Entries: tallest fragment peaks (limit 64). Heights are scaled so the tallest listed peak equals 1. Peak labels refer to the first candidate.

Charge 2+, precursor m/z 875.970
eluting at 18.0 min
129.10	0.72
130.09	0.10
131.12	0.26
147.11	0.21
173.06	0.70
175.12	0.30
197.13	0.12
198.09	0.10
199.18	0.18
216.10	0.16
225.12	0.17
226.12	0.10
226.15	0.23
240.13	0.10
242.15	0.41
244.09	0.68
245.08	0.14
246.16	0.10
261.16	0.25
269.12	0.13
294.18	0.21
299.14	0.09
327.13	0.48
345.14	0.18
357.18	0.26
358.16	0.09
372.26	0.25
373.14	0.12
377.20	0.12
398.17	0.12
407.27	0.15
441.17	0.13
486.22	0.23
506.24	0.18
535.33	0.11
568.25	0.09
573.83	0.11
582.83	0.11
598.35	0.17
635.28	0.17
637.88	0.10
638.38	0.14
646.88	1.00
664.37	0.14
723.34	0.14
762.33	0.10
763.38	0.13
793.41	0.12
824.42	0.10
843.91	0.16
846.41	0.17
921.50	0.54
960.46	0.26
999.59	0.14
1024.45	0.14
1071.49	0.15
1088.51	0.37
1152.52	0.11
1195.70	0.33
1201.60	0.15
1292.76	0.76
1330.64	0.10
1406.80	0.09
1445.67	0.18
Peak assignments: {"147.11": "y1 +K", "372.26": "y3 +PK", "999.59": "y8", "1195.70": "y10 +PV", "598.35": "y10++", "1292.76": "y11 +P", "646.88": "y11++", "1406.80": "y12 +N", "173.06": "b1 +(+43.01)-E", "244.09": "b2 +A", "345.14": "b3 +T", "129.10": "y1-H2O", "130.09": "y1-NH3", "637.88": "y11-H2O++", "327.13": "b3-H2O", "635.28": "b6-H2O", "216.10": "a2", "197.13": "internal PV", "226.15": "internal KP", "242.15": "internal IQ", "294.18": "internal PPV", "407.27": "internal PPVI", "535.33": "internal PPVIQ", "664.37": "internal PPVIQE", "638.38": "y11-H2O++ 13C"}
Best match: (+43.01)-EATNPPVIQEEKPKK
Confidence in the match: very high, 99%
Could also be: -
Formula: C76H127N21O26 | Calculated monoisotopic mass: 1749.9261 Da | Intensity explained: 55% | Backbone bonds with an ion: 8 of 14 | Protein match: Protein disulfide-isomerase A3 (PDIA3, P30101) | Precursor neutral mass: 1749.925 Da | Stretches of unproven order: P6-V7, I8-K12, P13-K14

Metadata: The sample analysed here came from Homo sapiens. Sample conditions: material: lung tissue; clinical group: lung squamous cell carcinoma tumor; method: label-free LC-MS/MS, Q Exactive, basic reversed-phase fractionation; fraction: bRPLC fraction 11. Proteolysis: trypsin. For these spectra the fragmentation method was HCD.